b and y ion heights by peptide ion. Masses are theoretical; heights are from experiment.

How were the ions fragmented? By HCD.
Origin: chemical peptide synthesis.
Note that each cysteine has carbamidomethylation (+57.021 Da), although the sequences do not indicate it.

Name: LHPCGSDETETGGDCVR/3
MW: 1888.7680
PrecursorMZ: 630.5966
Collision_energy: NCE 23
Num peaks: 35
175.119 6 y1
251.150 29 b2
274.187 2 y2
303.637 1 y5(2+)
332.148 7 y6(2+)
382.671 40 y7(2+)
384.161 1 b7(2+)
434.218 8 y3
447.193 5 y8(2+)
448.682 9 b8(2+)
497.717 7 y9(2+)
499.206 24 b9(2+)
508.234 1 b4
549.245 10 y4
562.238 1 y10(2+)
563.727 38 b10(2+)
565.255 1 b5
606.266 44 y5
614.251 39 b11(2+)
619.751 1 y11(2+)
642.762 8 b12(2+)
652.287 3 b6
663.288 100 y6
671.272 3 b13(2+)
728.786 2 b14(2+)
764.336 76 y7
767.314 7 b7
808.801 2 b15(2+)
820.320 9 y15(2+)
893.378 17 y8
896.357 25 b8
994.426 4 y9
997.404 17 b9
1126.447 20 b10
1227.495 1 b11

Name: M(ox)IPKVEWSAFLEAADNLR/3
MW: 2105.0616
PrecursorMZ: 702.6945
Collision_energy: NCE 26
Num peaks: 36
175.119 6 y1
261.127 21 b2
288.203 3 y2
294.659 1 y5(2+)
330.177 1 y6(2+)
394.698 1 y7(2+)
402.246 11 y3
450.736 2 b7(2+)
451.241 10 y8(2+)
494.252 6 b8(2+)
517.273 30 y4
524.775 6 y9(2+)
529.771 26 b9(2+)
585.343 2 b5
588.310 58 y5
603.305 40 b10(2+)
603.809 25 y11(2+)
659.347 80 y6
659.847 16 b11(2+)
714.385 4 b6
724.368 16 b12(2+)
759.887 6 b13(2+)
788.390 100 y7
795.405 2 b14(2+)
874.952 1 y15(2+)
900.465 4 b7
901.474 40 y8
923.478 12 y16(2+)
966.482 1 b17(2+)
987.497 5 b8
1048.542 15 y9
1058.534 44 b9
1119.579 3 y10
1205.602 20 b10
1206.611 12 y11
1318.686 3 b11

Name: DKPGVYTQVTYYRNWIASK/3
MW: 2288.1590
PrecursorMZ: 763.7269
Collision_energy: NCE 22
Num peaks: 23
147.113 1 y1
234.145 3 y2
244.129 22 b2
305.182 3 y3
341.182 1 b3
418.266 1 y4
497.272 2 b5
660.335 1 b6
700.870 1 y11(2+)
815.423 4 y13(2+)
843.418 1 b14(2+)
889.441 1 b8
896.954 10 y14(2+)
936.457 1 b15(2+)
946.489 2 y15(2+)
974.999 8 y16(2+)
992.999 2 b16(2+)
1023.526 100 y17(2+)
1028.518 3 b17(2+)
1037.553 1 y8
1072.034 1 b18(2+)
1301.664 1 y10
1400.732 1 y11

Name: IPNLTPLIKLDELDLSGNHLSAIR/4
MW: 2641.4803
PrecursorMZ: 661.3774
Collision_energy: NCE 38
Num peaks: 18
175.119 100 y1
211.144 68 b2
325.187 38 b3
348.711 18 y6(2+)
446.272 53 y4
477.759 17 y9(2+)
534.301 28 y10(2+)
559.356 39 y5
594.323 16 y16(3+)
696.415 15 y6
702.064 34 y19(3+)
770.392 14 y14(2+)
773.441 14 y21(3+)
826.934 21 y15(2+)
867.480 28 y8
890.981 38 y16(2+)
954.512 48 y9
1067.596 17 y10

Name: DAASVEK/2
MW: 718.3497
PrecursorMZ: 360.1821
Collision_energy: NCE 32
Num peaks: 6
147.113 100 y1
187.071 41 b2
276.155 33 y2
375.224 16 y3
462.256 37 y4
533.293 50 y5

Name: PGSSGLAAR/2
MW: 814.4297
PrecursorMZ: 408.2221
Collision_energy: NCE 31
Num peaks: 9
155.081 28 b2
175.119 14 y1
242.114 7 b3
317.193 5 y3
430.277 3 y4
487.299 20 y5
574.331 24 y6
661.363 41 y7
718.384 100 y8

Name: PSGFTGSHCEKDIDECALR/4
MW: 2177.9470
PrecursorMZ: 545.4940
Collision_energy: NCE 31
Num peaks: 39
175.119 17 y1
185.092 24 b2
242.114 5 b3
260.139 7 y4(2+)
288.203 14 y2
359.240 33 y3
386.175 7 b8(2+)
389.182 4 b4
435.184 10 b12(3+)
466.190 3 b9(2+)
472.879 5 b13(3+)
490.230 5 b5
511.221 19 b14(3+)
515.898 16 y12(3+)
519.271 61 y4
544.908 8 y13(3+)
547.251 4 b6
554.235 7 b15(3+)
563.915 7 y14(3+)
594.759 8 b11(2+)
597.598 22 y15(3+)
607.579 5 b16(3+)
624.798 4 y10(2+)
634.283 3 b7
646.621 16 y16(3+)
648.313 66 y5
652.272 20 b12(2+)
665.628 55 y17(3+)
694.639 100 y18(3+)
704.813 28 y11(2+)
708.814 10 b13(2+)
763.340 56 y6
766.328 5 b14(2+)
773.343 15 y12(2+)
816.859 9 y13(2+)
845.370 31 y14(2+)
876.424 11 y7
895.893 36 y15(2+)
991.451 12 y8

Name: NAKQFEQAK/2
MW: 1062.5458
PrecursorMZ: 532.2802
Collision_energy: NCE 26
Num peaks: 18
147.113 29 y1
186.087 20 b2
218.150 16 y2
314.182 12 b3
346.208 11 y3
423.709 8 b7(2+)
439.740 93 y7(2+)
442.241 16 b4
459.227 2 b8(2+)
475.251 70 y4
475.259 70 y8(2+)
589.309 7 b5
622.320 47 y5
718.352 12 b6
750.378 100 y6
846.410 10 b7
878.473 47 y7
917.448 16 b8

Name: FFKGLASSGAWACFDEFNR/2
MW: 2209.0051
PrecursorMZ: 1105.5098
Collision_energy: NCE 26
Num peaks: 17
175.119 36 y1
565.273 27 y4
593.345 33 b5
664.382 46 b6
751.414 15 b7
827.368 13 y6
838.446 10 b8
958.441 100 y17(2+)
966.504 14 b10
987.399 32 y7
1058.436 29 y8
1152.584 18 b11
1223.621 32 b12
1244.515 25 y9
1372.574 33 y11
1459.606 15 y12
1546.638 11 y13

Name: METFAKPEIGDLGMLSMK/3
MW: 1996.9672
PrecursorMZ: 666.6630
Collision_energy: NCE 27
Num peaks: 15
147.113 20 y1
261.090 53 b2
362.138 10 b3
365.185 9 y3
478.269 7 y4
645.825 22 y12(2+)
745.391 24 y14(2+)
779.415 16 y7
805.391 9 b7
818.925 33 y15(2+)
869.449 100 y16(2+)
933.971 31 y17(2+)
951.464 23 y9
1219.566 10 b11
1290.643 33 y12